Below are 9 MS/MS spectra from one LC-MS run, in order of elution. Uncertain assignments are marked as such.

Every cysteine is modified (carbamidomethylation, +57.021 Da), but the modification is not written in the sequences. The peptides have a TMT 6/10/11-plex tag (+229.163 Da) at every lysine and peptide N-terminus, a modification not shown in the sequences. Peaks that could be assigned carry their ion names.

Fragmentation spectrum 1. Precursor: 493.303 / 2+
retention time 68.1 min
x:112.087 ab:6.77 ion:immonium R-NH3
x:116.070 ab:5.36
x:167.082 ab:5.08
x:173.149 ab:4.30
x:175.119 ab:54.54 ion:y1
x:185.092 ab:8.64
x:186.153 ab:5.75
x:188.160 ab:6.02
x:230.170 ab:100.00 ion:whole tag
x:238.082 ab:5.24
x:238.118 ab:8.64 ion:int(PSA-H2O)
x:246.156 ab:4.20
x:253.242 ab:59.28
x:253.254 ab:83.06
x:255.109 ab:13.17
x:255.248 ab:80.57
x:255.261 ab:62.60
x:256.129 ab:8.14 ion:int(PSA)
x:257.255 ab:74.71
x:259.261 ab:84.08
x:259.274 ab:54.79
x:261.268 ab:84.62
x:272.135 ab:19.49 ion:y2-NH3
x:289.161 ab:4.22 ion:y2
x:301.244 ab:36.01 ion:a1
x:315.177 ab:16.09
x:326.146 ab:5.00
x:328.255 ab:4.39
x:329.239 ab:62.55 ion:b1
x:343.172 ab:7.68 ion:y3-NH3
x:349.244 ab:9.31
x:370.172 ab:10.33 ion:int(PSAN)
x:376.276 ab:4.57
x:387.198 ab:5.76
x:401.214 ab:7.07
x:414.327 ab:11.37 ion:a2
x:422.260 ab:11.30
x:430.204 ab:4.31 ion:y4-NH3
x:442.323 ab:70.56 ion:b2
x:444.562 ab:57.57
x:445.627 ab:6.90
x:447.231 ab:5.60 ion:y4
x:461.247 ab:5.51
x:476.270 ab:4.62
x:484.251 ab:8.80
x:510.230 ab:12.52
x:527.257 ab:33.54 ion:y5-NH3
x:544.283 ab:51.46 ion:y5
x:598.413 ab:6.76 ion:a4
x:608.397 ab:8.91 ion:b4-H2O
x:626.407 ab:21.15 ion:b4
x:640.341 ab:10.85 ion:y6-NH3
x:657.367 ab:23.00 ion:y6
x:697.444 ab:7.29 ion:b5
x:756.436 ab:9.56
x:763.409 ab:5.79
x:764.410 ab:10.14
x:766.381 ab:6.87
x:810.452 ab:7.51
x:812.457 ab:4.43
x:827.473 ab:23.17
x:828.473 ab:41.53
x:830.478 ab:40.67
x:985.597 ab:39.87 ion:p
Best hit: VIPSANR
Certainty: firm, 99%
Close rivals: none
Intensity explained: 39%

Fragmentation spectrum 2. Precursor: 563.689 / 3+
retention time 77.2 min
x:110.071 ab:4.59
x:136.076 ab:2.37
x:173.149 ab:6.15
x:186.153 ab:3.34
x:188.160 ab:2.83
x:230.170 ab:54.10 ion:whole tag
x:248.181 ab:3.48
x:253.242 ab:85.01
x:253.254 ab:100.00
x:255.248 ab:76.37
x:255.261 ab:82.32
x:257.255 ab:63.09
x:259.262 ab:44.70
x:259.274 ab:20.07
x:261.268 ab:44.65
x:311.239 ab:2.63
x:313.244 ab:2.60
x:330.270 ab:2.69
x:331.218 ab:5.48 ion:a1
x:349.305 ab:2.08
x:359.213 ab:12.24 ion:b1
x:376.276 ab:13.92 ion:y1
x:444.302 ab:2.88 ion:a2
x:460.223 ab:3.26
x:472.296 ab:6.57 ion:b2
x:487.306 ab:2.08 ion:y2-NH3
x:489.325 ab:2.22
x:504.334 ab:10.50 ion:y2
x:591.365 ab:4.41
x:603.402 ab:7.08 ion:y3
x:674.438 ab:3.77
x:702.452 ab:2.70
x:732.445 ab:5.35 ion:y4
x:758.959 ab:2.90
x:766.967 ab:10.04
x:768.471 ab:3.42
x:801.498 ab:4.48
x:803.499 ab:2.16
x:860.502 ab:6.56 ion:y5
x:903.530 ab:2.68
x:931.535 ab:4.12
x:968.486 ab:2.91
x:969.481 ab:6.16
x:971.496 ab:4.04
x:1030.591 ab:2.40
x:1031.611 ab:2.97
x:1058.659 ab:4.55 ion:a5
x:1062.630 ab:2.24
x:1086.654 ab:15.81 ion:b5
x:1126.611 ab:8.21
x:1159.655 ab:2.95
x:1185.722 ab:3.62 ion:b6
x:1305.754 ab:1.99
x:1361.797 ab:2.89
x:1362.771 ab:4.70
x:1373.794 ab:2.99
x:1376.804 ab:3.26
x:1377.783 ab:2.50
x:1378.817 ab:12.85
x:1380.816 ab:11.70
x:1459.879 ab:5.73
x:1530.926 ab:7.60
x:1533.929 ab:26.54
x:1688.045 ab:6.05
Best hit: ELKQEVQK
Certainty: good, 90%
Close rivals: none
Intensity explained: 17%

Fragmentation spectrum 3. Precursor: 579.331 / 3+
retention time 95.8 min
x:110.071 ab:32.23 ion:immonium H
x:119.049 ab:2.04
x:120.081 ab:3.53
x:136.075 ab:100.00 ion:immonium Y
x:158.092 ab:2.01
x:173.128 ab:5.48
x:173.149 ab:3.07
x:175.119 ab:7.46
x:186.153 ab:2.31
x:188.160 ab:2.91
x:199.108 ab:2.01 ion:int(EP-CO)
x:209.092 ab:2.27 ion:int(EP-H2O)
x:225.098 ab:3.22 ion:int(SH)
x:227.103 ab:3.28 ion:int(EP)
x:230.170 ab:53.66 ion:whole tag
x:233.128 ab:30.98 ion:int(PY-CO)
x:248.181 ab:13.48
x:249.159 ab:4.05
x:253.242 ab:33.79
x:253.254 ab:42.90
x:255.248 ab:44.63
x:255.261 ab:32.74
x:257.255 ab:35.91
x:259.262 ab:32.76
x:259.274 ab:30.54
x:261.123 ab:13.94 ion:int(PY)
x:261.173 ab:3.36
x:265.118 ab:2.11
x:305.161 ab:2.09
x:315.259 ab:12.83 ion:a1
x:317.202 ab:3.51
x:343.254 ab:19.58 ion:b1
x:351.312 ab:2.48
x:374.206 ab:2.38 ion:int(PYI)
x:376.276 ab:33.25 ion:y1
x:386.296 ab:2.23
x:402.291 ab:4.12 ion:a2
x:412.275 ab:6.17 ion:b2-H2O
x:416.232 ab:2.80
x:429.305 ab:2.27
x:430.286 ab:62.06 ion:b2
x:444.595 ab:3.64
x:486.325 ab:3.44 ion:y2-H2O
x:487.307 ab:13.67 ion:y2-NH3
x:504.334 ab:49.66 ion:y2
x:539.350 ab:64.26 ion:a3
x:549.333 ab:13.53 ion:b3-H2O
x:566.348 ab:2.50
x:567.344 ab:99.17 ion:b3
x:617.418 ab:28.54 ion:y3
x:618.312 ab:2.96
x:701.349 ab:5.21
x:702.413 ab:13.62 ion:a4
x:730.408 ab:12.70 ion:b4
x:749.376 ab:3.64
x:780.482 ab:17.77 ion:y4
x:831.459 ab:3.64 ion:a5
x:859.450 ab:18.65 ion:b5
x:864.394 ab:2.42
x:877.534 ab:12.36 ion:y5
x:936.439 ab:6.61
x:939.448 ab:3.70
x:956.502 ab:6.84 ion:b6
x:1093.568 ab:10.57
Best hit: ISHYEPYIQK
Certainty: firm, 99%
Close rivals: none
Intensity explained: 67%

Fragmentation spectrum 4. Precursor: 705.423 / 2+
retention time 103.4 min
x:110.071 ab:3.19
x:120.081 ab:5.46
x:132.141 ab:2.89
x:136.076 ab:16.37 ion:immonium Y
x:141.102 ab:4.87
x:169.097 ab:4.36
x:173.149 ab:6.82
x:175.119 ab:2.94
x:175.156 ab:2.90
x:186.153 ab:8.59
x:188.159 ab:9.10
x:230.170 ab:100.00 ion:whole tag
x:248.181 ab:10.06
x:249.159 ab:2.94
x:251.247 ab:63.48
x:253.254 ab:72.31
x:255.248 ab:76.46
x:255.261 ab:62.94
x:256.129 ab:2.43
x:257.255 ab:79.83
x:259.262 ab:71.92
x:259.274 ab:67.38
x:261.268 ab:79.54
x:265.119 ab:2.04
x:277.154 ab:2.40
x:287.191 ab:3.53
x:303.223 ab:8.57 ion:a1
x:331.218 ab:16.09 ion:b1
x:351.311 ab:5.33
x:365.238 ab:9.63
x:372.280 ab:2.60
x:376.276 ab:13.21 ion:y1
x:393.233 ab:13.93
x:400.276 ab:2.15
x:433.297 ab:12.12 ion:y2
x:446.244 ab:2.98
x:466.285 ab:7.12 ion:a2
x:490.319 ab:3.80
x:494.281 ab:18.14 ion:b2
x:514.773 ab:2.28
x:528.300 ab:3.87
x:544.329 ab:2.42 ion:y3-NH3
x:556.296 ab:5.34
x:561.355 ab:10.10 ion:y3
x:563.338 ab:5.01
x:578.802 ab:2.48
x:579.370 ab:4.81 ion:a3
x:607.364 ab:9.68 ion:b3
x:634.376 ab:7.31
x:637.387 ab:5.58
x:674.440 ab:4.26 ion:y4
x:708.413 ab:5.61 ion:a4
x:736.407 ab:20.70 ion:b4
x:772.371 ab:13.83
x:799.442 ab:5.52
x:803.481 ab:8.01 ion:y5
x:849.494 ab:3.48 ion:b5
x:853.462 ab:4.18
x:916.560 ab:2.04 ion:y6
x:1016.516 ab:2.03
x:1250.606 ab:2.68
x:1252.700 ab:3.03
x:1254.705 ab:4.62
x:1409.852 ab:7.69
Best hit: TYIEIQGK
Certainty: firm, 99%
Close rivals: none
Intensity explained: 26%

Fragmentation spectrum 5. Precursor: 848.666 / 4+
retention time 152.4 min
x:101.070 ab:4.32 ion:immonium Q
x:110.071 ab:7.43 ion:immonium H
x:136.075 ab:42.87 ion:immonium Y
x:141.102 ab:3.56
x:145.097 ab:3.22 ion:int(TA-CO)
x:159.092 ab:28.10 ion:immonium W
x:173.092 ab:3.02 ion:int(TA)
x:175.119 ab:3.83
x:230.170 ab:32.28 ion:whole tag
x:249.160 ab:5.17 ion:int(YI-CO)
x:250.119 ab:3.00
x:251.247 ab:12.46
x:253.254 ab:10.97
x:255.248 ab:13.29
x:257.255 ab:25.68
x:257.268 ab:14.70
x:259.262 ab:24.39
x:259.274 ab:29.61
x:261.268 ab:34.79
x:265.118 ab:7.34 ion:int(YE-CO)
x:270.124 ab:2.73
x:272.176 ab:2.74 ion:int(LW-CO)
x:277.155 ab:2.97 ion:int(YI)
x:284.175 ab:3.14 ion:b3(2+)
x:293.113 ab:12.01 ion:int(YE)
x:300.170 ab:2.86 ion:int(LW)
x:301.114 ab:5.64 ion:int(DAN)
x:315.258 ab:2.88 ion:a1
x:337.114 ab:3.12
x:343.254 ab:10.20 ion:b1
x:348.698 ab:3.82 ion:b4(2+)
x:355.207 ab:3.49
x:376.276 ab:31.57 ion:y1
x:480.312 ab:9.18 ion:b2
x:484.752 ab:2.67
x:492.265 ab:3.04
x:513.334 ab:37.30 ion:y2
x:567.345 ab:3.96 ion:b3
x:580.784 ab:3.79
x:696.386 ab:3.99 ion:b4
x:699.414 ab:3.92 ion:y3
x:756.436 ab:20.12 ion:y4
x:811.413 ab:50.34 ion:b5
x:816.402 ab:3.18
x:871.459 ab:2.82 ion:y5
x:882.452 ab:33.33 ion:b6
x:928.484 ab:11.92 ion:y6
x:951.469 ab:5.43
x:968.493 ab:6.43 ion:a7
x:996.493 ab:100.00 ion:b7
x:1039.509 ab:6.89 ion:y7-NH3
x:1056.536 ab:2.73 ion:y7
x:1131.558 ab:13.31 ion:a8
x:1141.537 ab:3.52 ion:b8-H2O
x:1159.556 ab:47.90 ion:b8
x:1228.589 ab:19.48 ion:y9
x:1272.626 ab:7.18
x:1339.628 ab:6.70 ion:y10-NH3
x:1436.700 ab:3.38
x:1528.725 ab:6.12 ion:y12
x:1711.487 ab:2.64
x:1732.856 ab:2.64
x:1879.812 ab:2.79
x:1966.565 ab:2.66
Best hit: IHSEDANYIYELWTAQGDQGDGWHK
Certainty: firm, 99%
Close rivals: none
Intensity explained: 73%

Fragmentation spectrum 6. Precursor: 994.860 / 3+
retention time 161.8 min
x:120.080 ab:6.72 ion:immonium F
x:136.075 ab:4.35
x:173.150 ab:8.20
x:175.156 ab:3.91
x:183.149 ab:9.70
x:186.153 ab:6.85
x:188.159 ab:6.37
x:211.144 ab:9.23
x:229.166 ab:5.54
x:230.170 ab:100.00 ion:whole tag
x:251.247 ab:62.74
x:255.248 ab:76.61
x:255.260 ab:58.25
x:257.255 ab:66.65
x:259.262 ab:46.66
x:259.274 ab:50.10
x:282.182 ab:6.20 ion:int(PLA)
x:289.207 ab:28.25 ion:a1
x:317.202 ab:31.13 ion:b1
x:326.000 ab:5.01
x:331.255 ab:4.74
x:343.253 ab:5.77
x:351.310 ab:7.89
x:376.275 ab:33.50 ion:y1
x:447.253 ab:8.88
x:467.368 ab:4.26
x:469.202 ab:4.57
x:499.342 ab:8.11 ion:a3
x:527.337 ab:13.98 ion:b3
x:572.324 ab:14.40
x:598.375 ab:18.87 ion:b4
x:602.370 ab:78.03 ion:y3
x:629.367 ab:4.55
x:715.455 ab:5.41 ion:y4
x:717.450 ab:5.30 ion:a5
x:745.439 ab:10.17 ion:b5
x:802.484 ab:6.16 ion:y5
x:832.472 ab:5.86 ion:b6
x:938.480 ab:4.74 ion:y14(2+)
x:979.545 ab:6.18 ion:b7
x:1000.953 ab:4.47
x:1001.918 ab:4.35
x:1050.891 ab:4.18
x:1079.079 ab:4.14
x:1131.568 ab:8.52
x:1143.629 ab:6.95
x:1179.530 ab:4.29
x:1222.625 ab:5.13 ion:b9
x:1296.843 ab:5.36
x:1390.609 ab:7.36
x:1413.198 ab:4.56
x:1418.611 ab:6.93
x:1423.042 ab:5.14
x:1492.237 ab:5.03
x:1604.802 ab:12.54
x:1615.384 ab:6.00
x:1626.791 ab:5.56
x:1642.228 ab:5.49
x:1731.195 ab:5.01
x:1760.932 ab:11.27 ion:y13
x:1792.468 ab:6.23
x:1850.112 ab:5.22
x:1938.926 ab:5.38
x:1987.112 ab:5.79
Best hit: SPLAFSFQDGRIEELCTSIPEK
Certainty: firm, 99%
Close rivals: none
Intensity explained: 39%

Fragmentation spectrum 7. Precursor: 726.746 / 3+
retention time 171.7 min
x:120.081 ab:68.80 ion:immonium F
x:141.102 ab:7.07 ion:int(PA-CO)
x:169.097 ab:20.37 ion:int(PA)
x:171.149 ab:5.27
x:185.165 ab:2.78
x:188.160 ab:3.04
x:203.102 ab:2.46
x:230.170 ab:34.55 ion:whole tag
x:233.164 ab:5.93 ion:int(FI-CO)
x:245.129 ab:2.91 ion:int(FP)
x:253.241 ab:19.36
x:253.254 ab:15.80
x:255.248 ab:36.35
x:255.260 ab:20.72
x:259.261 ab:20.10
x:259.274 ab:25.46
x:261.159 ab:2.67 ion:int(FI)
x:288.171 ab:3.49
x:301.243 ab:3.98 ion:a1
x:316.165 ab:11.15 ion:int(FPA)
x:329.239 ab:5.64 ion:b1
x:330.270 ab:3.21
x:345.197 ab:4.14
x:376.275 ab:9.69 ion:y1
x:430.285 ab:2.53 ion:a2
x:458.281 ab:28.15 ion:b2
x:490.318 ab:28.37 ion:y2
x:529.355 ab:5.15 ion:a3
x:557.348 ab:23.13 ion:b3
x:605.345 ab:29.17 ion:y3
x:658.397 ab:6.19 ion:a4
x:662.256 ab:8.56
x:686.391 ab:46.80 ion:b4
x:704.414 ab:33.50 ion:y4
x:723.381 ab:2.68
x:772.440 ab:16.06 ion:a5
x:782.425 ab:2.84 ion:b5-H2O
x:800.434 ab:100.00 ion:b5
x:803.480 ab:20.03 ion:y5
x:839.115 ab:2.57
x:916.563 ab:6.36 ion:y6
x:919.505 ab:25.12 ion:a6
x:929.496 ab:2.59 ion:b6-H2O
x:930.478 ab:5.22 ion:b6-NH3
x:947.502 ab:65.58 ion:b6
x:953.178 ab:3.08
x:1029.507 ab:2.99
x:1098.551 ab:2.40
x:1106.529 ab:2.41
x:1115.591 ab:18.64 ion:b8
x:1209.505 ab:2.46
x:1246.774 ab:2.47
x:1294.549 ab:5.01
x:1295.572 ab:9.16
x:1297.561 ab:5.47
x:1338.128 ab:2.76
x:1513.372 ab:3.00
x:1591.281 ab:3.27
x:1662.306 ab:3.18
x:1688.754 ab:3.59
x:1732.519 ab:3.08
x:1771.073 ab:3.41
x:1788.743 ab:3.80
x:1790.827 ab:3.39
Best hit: VEVENFPAFIVVDNK
Certainty: firm, 99%
Close rivals: none
Intensity explained: 73%

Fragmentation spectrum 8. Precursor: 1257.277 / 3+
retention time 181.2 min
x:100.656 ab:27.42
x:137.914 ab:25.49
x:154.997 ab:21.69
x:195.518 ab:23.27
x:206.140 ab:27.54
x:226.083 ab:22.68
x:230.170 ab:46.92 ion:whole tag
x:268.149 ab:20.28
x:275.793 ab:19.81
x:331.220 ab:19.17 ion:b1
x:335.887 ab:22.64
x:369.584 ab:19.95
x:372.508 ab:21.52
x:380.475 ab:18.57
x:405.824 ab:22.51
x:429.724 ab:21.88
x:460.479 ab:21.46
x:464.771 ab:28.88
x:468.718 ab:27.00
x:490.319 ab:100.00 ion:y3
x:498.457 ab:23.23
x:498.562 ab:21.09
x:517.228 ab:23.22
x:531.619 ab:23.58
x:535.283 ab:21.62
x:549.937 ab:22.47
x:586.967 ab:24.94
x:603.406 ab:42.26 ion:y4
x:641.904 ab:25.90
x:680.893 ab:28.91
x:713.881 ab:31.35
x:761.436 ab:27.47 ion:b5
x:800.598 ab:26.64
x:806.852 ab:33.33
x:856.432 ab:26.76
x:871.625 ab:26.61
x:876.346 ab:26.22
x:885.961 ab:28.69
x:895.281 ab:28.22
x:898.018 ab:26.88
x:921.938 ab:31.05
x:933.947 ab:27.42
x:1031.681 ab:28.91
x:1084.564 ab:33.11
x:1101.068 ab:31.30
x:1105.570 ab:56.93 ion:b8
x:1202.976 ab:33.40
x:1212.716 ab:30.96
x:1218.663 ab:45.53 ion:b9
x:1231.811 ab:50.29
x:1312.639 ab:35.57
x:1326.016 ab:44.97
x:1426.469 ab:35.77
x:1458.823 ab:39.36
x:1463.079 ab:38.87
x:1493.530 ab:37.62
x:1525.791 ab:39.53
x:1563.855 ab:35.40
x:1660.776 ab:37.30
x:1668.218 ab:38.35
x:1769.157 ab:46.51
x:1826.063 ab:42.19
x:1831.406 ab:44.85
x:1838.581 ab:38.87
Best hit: TPVFSTQDIVECSEYSQGCDGGFPYLIGGK
Certainty: tentative, 60%
Close rivals: none

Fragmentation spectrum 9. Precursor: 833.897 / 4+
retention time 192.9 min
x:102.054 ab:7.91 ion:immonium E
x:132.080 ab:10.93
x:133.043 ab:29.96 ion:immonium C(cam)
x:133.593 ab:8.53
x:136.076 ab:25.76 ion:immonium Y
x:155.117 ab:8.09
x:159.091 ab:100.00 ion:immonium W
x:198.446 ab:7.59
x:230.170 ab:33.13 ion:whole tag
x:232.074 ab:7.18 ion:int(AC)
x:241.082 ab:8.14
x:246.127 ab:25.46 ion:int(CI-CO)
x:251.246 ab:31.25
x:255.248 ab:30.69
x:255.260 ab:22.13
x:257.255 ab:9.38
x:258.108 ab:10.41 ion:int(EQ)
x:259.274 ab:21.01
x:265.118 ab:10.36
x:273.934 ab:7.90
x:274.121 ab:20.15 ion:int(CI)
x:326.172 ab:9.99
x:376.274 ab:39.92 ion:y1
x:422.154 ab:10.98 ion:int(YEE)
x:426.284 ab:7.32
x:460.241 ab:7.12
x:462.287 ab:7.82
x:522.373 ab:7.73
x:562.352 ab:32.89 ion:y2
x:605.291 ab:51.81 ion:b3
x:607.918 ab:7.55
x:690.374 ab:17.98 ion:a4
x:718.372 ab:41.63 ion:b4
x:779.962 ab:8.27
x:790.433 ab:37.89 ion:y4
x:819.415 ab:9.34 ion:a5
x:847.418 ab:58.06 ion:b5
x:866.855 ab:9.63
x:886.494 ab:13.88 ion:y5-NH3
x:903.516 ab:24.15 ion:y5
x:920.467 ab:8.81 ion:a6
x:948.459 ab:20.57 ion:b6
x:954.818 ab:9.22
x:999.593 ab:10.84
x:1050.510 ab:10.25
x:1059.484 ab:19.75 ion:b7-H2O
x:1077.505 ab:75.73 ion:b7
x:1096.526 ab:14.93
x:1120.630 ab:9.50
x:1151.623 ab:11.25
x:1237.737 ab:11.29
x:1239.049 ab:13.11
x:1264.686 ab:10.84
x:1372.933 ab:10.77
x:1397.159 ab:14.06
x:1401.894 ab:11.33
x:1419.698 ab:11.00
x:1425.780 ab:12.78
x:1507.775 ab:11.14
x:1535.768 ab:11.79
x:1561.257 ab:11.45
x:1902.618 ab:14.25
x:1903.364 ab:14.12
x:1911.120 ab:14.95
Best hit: NTCIETEWACLYEEQCILNNWK
Certainty: good, 90%
Close rivals: none
Intensity explained: 60%

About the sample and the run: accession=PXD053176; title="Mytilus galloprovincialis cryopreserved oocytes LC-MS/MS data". Taxon: Mytilus galloprovincialis. The digestion used trypsin. Instrument used: LTQ Orbitrap Elite.